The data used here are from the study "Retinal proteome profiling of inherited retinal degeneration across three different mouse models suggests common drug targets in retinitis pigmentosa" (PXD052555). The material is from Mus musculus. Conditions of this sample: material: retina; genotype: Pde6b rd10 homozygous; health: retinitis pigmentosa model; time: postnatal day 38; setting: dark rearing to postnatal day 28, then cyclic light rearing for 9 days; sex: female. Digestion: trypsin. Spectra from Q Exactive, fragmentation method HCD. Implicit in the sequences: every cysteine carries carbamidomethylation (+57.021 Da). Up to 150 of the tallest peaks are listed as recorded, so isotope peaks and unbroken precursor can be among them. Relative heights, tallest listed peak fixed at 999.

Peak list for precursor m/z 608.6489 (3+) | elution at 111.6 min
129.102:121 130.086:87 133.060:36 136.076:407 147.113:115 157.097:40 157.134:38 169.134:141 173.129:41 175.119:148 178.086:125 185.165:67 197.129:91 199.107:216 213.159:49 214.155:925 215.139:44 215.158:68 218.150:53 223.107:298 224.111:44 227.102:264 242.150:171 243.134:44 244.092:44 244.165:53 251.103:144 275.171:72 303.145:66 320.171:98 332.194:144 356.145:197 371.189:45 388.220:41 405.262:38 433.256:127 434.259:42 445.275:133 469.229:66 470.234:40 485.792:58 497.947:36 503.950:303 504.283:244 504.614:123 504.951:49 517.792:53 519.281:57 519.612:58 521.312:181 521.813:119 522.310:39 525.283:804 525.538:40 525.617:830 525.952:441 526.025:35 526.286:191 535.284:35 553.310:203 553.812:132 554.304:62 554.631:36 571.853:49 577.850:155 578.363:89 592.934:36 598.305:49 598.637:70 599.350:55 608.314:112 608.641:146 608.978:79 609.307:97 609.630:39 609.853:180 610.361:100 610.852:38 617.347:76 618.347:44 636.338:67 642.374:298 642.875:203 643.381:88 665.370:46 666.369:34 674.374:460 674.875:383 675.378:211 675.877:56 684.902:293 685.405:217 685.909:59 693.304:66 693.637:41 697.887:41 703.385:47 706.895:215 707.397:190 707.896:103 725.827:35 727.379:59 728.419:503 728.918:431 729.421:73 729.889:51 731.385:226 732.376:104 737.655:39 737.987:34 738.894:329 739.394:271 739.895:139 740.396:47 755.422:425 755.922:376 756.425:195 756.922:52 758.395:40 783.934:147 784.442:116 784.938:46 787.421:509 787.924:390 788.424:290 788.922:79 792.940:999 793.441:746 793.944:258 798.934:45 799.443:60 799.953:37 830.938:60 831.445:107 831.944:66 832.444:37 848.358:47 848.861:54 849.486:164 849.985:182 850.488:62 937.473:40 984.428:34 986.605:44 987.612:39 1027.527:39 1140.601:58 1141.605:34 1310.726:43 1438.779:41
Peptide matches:
#1 YSPEEIAM(+15.99)ATVTALRR (confidence 90%)
Mods: oxidation on M8
Precursor mass error: +0.1 ppm
Intensity explained: 46%
Bonds covered: 7 of 15
Observed mass: 1822.925 Da
Residues the ladder does not order: E5-I6, M8-R15
Peak annotations:
m/z 175.119: y(1)
m/z 517.792: y(9)²⁺
m/z 553.310: y(10)²⁺
m/z 674.374: y(12)²⁺
m/z 738.894: y(13)²⁺
m/z 787.421: y(14)²⁺
m/z 525.283: y(14)³⁺
m/z 830.938: y(15)²⁺
m/z 251.103: b(2)
m/z 485.792: y(9)-CH4SO²⁺
m/z 521.312: y(10)-CH4SO²⁺
m/z 642.374: y(12)-CH4SO²⁺
m/z 665.370: y(12)-H2O²⁺
m/z 706.895: y(13)-CH4SO²⁺
m/z 729.889: y(13)-H2O²⁺
m/z 755.422: y(14)-CH4SO²⁺
m/z 798.934: y(15)-CH4SO²⁺
m/z 223.107: a(2)
m/z 356.145: internal PEE
m/z 469.229: internal PEEI
m/z 136.076: Y immonium
m/z 224.111: a(2) M+1
m/z 470.234: internal PEEI M+1
m/z 521.813: y(10)-CH4SO²⁺ M+1
m/z 522.310: y(10)-CH4SO²⁺ M+2
m/z 525.617: y(14)³⁺ M+1
m/z 525.952: y(14)³⁺ M+2
m/z 526.286: y(14)³⁺ M+3
m/z 553.812: y(10)²⁺ M+1
m/z 642.875: y(12)-CH4SO²⁺ M+1
m/z 643.381: y(12)-CH4SO²⁺ M+2
m/z 674.875: y(12)²⁺ M+1
m/z 675.378: y(12)²⁺ M+2
m/z 675.877: y(12)²⁺ M+3
m/z 707.397: y(13)-CH4SO²⁺ M+1
m/z 707.896: y(13)-CH4SO²⁺ M+2
m/z 739.394: y(13)²⁺ M+1
m/z 739.895: y(13)²⁺ M+2
m/z 740.396: y(13)²⁺ M+3
m/z 755.922: y(14)-CH4SO²⁺ M+1
m/z 756.425: y(14)-CH4SO²⁺ M+2
m/z 756.922: y(14)-CH4SO²⁺ M+3
m/z 787.924: y(14)²⁺ M+1
m/z 788.424: y(14)²⁺ M+2
m/z 788.922: y(14)²⁺ M+3
m/z 831.445: y(15)²⁺ M+1
m/z 831.944: y(15)²⁺ M+2
m/z 832.444: y(15)²⁺ M+3